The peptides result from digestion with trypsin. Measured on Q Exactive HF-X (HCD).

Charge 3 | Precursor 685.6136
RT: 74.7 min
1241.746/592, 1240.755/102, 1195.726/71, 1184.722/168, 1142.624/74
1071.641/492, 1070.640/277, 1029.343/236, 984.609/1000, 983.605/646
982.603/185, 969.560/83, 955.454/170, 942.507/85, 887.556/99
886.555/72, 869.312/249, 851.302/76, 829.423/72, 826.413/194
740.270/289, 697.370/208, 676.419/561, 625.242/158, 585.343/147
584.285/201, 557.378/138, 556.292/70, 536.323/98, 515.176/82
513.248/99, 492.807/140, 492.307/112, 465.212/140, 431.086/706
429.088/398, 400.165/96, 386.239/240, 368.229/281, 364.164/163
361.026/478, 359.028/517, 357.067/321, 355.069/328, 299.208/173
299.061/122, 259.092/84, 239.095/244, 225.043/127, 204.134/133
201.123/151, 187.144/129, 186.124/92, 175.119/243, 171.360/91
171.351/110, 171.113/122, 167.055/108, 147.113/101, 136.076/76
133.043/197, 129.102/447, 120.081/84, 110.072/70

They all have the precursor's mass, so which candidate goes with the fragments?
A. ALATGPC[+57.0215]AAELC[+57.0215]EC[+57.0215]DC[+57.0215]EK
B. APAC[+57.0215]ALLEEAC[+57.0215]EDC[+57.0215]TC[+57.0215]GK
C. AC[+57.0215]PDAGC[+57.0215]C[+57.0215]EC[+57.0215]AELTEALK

The answer is B.

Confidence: 0.98
Fragment ions:
129.102: y1-H2O
133.043: imm. C(cam)
147.113: y1
186.124: y2-H2O
204.134: y2
364.164: y3
400.165: b4
465.212: y4
515.176: y8++
556.292: a6
584.285: b6
625.242: y5
697.370: b7
740.270: y6
826.413: b8
851.302: y7-H2O
869.312: y7
955.454: b9
1029.343: y8